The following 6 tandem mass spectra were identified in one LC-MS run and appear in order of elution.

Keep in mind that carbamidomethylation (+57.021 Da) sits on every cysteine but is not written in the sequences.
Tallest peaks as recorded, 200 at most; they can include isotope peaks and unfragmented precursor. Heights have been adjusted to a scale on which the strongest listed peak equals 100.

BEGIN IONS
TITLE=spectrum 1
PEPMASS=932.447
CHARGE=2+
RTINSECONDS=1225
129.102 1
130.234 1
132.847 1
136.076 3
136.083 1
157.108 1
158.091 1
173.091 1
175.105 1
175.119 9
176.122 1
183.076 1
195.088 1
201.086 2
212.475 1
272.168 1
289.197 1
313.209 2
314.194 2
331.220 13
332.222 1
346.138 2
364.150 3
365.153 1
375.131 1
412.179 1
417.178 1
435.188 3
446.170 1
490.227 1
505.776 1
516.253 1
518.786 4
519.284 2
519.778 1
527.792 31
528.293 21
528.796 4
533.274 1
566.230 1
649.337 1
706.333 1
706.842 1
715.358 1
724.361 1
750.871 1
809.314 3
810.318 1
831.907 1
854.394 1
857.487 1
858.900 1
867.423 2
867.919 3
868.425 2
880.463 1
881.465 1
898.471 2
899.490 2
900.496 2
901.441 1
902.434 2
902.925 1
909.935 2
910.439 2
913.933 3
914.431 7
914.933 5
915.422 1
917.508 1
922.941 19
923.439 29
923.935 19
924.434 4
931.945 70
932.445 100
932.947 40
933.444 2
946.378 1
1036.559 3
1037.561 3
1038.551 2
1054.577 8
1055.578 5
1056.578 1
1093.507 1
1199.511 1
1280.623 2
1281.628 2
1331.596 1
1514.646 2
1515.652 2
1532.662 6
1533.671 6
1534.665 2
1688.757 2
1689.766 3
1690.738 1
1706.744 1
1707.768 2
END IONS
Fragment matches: y1 = 175.119, y2 = 331.220, y4 = 533.274, y8 = 917.508, y9 = 1054.577, y9 2+ = 527.792, y12 2+ = 649.337, y15 2+ = 831.907, y16 2+ = 867.423, b2 = 201.086, b3 = 364.150, b4 = 435.188, b5 = 566.230, b8 = 809.314, b9 = 946.378, b15 = 1532.662, b16 = 1688.757, y1-H2O = 157.108, y1-NH3 = 158.091, y2-H2O = 313.209, y2-NH3 = 314.194, y4-NH3 = 516.253, y8-H2O = 899.490, y8-NH3 = 900.496, y9-H2O = 1036.559, y9-NH3 = 1037.561, y9-H2O 2+ = 518.786, y12-NH3 = 1280.623, y13-NH3 2+ = 706.333, y16-NH3 2+ = 858.900, b2-H2O = 183.076, b3-H2O = 346.138, b4-H2O = 417.178, b12-H2O = 1199.511, b15-H2O = 1514.646, a2 = 173.091, p-H2O 2+ = 922.941, p-NH3 2+ = 923.439, p 2+ = 931.945, internal HG = 195.088, internal MGAD = 375.131, immonium Y = 136.076, y1 iso1 = 176.122, y2 iso1 = 332.222, b3 iso1 = 365.153, y9-H2O 2+ iso1 = 519.284, y9 2+ iso1 = 528.293, y9 2+ iso2 = 528.796, b8 iso1 = 810.318, y16 2+ iso1 = 867.919, y16 2+ iso2 = 868.425, p-NH3 2+ iso1 = 923.935, p-NH3 2+ iso2 = 924.434, p 2+ iso1 = 932.445, p 2+ iso2 = 932.947, p 2+ iso3 = 933.444, y9 iso1 = 1055.578, y9 iso2 = 1056.578, y12-NH3 iso1 = 1281.628, b15-H2O iso1 = 1515.652, b15 iso1 = 1533.671, b15 iso2 = 1534.665, b16 iso1 = 1689.766
Assignment: EAYAMGADHGTLISDRR isolated at M+1 - 99%
Share of listed intensity explained: 90%

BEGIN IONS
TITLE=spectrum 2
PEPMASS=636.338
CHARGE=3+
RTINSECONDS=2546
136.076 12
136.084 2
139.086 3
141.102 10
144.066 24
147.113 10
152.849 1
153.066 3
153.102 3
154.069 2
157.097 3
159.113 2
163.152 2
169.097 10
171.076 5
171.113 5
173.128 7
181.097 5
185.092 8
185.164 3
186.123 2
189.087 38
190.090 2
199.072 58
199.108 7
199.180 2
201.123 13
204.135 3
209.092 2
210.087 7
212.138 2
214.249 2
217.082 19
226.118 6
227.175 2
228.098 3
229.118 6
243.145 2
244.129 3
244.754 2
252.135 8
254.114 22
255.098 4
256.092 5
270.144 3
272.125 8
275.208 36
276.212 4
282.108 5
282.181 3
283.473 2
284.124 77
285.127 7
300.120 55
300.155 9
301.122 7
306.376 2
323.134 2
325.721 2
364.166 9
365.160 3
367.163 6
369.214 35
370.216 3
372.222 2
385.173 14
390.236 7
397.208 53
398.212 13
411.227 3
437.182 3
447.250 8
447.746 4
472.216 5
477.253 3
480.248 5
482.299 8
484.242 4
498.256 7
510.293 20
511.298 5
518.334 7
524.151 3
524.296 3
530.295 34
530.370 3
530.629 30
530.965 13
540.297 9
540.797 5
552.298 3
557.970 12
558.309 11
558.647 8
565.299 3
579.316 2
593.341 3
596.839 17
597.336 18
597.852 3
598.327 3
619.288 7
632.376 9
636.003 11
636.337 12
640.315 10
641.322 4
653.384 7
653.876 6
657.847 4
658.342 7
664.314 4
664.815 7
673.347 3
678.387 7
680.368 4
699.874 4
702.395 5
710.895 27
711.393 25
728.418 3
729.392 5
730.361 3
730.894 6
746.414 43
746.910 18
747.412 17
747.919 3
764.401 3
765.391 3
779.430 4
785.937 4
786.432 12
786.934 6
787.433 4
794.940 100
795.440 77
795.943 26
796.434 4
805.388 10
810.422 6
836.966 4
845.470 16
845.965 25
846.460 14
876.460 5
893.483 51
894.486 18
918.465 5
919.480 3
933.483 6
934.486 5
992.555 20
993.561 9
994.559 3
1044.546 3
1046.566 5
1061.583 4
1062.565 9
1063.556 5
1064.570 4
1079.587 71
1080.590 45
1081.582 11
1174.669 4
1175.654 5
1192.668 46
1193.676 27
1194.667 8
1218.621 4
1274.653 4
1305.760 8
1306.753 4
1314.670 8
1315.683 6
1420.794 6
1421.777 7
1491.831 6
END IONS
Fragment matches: y1 = 147.113, y2 = 275.208, y3 = 390.236, y4 = 518.334, y5 = 632.376, y6 = 746.414, y7 = 893.483, y7 2+ = 447.250, y8 = 992.555, y9 = 1079.587, y9 2+ = 540.297, y10 = 1192.668, y10 2+ = 596.839, y11 = 1305.760, y11 2+ = 653.384, y12 = 1420.794, y12 2+ = 710.895, y13 = 1491.831, y14 2+ = 794.940, y14 3+ = 530.295, y15 2+ = 845.470, b2 = 217.082, b12 = 1274.653, y3-H2O = 372.222, y6-H2O = 728.418, y6-NH3 = 729.392, y7-NH3 = 876.460, y9-H2O = 1061.583, y9-NH3 = 1062.565, y10-H2O = 1174.669, y10-NH3 = 1175.654, y12-NH3 2+ = 702.395, y14-H2O 2+ = 785.937, y14-NH3 2+ = 786.432, y15-NH3 2+ = 836.966, b2-H2O = 199.072, b3-H2O = 300.120, a2 = 189.087, p 3+ = 636.003, internal PA-CO = 141.102, internal PA = 169.097, internal TP-CO = 171.113, internal IS-CO = 173.128, internal TP-H2O = 181.097, internal TP = 199.108, internal II-CO = 199.180, internal IS = 201.123, internal II = 227.175, internal DI = 229.118, internal NK = 243.145, internal KD = 244.129, internal TPA-H2O = 252.135, internal TPA = 270.144, internal PAD = 284.124, internal TTP = 300.155, internal TPAD = 385.173, internal PADI = 397.208, internal NNKD = 472.216, internal PADII = 510.293, a2 iso1 = 190.090, y2 iso1 = 276.212, internal PAD iso1 = 285.127, b3-H2O iso1 = 301.122, internal PADI iso1 = 398.212, internal PADII iso1 = 511.298, y14 3+ iso1 = 530.629, y14 3+ iso2 = 530.965, y9 2+ iso1 = 540.797, y10 2+ iso1 = 597.336, p 3+ iso1 = 636.337, y12 2+ iso1 = 711.393, y6 iso1 = 747.412, y14-NH3 2+ iso1 = 786.934, y14-NH3 2+ iso2 = 787.433, y14 2+ iso1 = 795.440, y14 2+ iso2 = 795.943, y15 2+ iso1 = 845.965, y15 2+ iso2 = 846.460, y7 iso1 = 894.486, y8 iso1 = 993.561, y8 iso2 = 994.559, y9 iso1 = 1080.590, y10 iso1 = 1193.676, y11 iso1 = 1306.753
Assignment: DTTPADIISVFNNKDKK isolated at M+1 - 99%
Share of listed intensity explained: 74%

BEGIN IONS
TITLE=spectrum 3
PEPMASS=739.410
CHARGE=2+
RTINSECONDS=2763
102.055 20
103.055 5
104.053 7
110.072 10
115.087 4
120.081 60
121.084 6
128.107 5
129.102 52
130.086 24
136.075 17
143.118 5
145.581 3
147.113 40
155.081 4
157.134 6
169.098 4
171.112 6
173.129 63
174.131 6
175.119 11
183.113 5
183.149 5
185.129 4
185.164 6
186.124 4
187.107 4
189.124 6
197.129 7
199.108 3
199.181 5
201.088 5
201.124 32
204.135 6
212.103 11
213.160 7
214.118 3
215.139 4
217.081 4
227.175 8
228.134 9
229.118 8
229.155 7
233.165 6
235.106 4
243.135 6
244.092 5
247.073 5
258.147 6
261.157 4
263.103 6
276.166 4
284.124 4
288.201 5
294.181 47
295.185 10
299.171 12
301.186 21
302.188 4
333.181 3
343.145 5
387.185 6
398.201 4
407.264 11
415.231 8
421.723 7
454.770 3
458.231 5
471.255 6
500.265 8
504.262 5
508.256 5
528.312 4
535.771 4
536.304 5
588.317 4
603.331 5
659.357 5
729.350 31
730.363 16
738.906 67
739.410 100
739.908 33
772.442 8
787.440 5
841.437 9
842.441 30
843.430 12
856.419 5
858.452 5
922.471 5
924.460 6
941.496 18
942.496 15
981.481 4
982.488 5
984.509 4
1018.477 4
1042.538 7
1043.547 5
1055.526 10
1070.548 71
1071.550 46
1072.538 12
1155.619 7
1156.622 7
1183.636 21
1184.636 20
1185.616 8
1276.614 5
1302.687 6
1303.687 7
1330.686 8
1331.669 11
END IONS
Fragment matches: y1 = 147.113, y2 = 294.181, y3 = 407.264, y4 = 536.304, b6 = 729.350, b7 = 842.441, b7 2+ = 421.723, b8 = 941.496, b8 2+ = 471.255, b9 = 1070.548, b9 2+ = 535.771, b10 = 1183.636, b11 = 1330.686, y1-H2O = 129.102, y1-NH3 = 130.086, y11-H2O = 1302.687, y11-NH3 = 1303.687, b8-NH3 = 924.460, p 2+ = 738.906, immonium E = 102.055, immonium F = 120.081, immonium F iso1 = 121.084, y2 iso1 = 295.185, p 2+ iso1 = 739.410, p 2+ iso2 = 739.908, b8 iso1 = 942.496, b9 iso1 = 1071.550, b10 iso1 = 1184.636
Assignment: RLNTEDIVEIFK isolated at M+1 - 99%
Share of listed intensity explained: 55%

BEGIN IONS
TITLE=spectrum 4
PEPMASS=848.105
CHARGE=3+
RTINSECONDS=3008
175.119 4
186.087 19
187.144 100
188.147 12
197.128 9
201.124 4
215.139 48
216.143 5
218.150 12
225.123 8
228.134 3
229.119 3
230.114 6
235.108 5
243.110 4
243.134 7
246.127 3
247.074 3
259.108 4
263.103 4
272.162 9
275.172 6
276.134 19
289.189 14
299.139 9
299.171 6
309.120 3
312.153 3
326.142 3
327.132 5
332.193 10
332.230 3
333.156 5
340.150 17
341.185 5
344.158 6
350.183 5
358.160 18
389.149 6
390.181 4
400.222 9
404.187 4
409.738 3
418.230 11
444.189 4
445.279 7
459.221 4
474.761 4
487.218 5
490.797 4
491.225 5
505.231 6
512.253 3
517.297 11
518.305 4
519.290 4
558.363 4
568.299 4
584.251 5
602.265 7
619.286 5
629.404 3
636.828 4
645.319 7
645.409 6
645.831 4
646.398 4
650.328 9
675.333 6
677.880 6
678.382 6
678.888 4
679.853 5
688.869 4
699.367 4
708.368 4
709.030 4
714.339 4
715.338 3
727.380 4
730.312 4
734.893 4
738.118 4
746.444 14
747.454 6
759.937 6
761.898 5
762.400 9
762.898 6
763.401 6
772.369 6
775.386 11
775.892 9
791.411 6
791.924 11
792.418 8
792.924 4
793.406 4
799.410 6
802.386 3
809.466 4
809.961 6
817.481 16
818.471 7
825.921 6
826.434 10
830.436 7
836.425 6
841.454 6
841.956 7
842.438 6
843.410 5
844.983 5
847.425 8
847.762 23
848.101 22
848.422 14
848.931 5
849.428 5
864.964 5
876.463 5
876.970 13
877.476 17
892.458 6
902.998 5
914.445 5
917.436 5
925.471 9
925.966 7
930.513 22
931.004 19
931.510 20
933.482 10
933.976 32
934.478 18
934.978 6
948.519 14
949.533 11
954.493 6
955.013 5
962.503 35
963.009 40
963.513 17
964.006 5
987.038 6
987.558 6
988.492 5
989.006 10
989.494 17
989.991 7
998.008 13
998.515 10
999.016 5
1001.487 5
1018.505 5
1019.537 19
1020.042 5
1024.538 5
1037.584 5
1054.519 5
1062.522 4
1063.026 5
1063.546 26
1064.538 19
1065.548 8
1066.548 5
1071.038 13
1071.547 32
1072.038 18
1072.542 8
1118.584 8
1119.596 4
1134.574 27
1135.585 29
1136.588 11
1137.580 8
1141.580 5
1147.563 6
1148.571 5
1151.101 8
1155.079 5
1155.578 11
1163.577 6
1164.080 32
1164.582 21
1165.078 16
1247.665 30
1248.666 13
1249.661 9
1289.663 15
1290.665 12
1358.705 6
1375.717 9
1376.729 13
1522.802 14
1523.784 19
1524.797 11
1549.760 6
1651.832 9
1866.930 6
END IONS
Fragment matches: y2 = 218.150, y3 = 289.189, y4 = 418.230, y5 = 517.297, y7 = 746.444, y8 = 817.481, y9 = 948.519, y9 2+ = 474.761, y10 = 1063.546, y11 = 1134.574, y12 = 1247.665, y13 = 1375.717, y14 = 1522.802, y14 2+ = 761.898, y15 2+ = 825.921, y16 2+ = 876.463, y17 2+ = 933.482, y19 2+ = 1071.038, y21 2+ = 1163.577, b2 = 215.139, b3 = 272.162, b4 = 400.222, b6 = 675.333, b9 = 1018.505, y2-NH3 = 201.124, y9-H2O = 930.513, y13-NH3 = 1358.705, y13-NH3 2+ = 679.853, y18-H2O 2+ = 988.492, y18-NH3 2+ = 989.006, y19-NH3 2+ = 1062.522, y21-NH3 2+ = 1155.079, b2-H2O = 197.128, b7-NH3 = 772.369, b9-NH3 = 1001.487, b10-H2O = 1147.563, a2 = 187.144, internal GQ = 186.087, internal VE = 229.119, internal TQ = 230.114, internal QN = 243.110, internal DM = 247.074, internal QF = 276.134, internal IGQ = 299.171, internal GQF = 333.156, internal QNT = 344.158, internal ADMA = 389.149, internal FQNT = 491.225, a2 iso1 = 188.147, b2 iso1 = 216.143, y5 iso1 = 518.305, y7 iso1 = 747.454, y14 2+ iso1 = 762.400, y14 2+ iso2 = 762.898, y14 2+ iso3 = 763.401, y16 2+ iso1 = 876.970, y16 2+ iso2 = 877.476, y9-H2O iso1 = 931.510, y17 2+ iso1 = 933.976, y17 2+ iso2 = 934.478, y17 2+ iso3 = 934.978, y19-NH3 2+ iso1 = 1063.026, y19 2+ iso1 = 1071.547, y11 iso1 = 1135.585, y11 iso2 = 1136.588, b10-H2O iso1 = 1148.571, y21-NH3 2+ iso1 = 1155.578, y21 2+ iso1 = 1164.080, y21 2+ iso2 = 1164.582, y21 2+ iso3 = 1165.078, y12 iso1 = 1248.666, y12 iso2 = 1249.661, y13 iso1 = 1376.729
Assignment: TIGQFQNTQFQLADMATKVEAAK isolated at M+2 - 90%; else TIGQFQNTQFQ(deam)LADMATKVEAAK isolated at M+1 - 5%
The 1 Da shift has two readings: isotope or deamidation.
Share of listed intensity explained: 50%

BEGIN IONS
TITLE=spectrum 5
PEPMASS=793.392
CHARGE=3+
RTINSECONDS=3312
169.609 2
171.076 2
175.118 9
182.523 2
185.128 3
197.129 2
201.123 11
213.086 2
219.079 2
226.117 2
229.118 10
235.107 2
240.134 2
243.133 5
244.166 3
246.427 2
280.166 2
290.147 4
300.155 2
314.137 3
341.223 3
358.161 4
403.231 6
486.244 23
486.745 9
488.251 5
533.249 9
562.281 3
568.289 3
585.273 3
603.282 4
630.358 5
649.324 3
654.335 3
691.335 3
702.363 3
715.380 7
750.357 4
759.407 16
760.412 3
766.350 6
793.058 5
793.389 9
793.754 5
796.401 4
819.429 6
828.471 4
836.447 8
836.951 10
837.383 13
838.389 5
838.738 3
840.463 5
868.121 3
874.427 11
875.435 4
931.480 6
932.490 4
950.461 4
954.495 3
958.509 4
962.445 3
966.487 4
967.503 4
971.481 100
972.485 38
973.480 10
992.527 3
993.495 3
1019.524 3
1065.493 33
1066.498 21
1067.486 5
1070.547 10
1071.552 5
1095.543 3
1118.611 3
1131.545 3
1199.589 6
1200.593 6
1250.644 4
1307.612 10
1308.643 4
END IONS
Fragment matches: y1 = 175.118, y2 = 290.147, y3 = 403.231, y5 = 630.358, y6 = 759.407, y7 = 874.427, y8 = 971.481, y8 2+ = 486.244, y9 = 1070.547, y10 = 1199.589, b4 = 488.251, b5 = 603.282, b6 = 766.350, b7 = 837.383, b8 = 950.461, b9 = 1065.493, b9 2+ = 533.249, b11 = 1307.612, y17-NH3 2+ = 993.495, b5-H2O = 585.273, a2 = 219.079, p 3+ = 793.058, internal AL = 185.128, internal VP = 197.129, internal ID-CO = 201.123, internal PD = 213.086, internal ID = 229.118, internal YA = 235.107, internal IE = 243.133, internal ALD = 300.155, internal DIE = 358.161, y8 2+ iso1 = 486.745, y6 iso1 = 760.412, p 3+ iso1 = 793.389, b7 iso1 = 838.389, y7 iso1 = 875.435, y8 iso1 = 972.485, y8 iso2 = 973.480, b9 iso1 = 1066.498, y9 iso1 = 1071.552, y10 iso1 = 1200.593
Assignment: DMKIDYALDIEVPDENIIDR isolated at M+1 - 99%
Share of listed intensity explained: 74%

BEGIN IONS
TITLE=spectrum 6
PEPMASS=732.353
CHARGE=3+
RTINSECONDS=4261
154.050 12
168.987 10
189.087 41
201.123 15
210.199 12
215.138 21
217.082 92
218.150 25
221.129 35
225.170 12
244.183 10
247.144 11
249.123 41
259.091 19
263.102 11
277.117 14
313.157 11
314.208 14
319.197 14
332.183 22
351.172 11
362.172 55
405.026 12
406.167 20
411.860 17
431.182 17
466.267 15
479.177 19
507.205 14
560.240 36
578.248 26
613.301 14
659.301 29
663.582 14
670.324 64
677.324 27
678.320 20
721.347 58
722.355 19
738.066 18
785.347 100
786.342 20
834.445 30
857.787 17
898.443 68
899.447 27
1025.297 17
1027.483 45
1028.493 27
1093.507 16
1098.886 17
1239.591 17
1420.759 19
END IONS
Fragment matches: y2 = 218.150, y3 = 319.197, y4 = 466.267, y5 = 613.301, y6 = 670.324, y7 = 785.347, y8 = 898.443, y9 = 1027.483, b2 = 217.082, b4 = 431.182, b5 = 578.248, b6 = 677.324, y2-NH3 = 201.123, y11-CH4SO = 1239.591, b5-H2O = 560.240, b6-H2O = 659.301, a2 = 189.087, internal IT = 215.138, internal TF-CO = 221.129, internal FV = 247.144, internal TF = 249.123, internal EE = 259.091, internal DF = 263.102, internal FE = 277.117, internal VIT = 314.208, internal VDF = 362.172, y8 iso1 = 899.447, y9 iso1 = 1028.493
Assignment: SEVDFVITFEELDGM(ox)FTAK isolated at M+1 - 99%
Share of listed intensity explained: 67%

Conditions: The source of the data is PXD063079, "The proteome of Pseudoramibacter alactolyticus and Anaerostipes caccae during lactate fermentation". Species in the dataset: Anaerostipes caccae and Pseudoramibacter alactolyticus. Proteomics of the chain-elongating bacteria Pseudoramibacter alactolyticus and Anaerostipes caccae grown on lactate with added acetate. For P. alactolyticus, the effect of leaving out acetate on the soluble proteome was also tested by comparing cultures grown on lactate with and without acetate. Conditions of this sample: material: cells; time: mid-exponential phase. The sample was digested using trypsin. MS/MS on Q Exactive, fragmentation by HCD.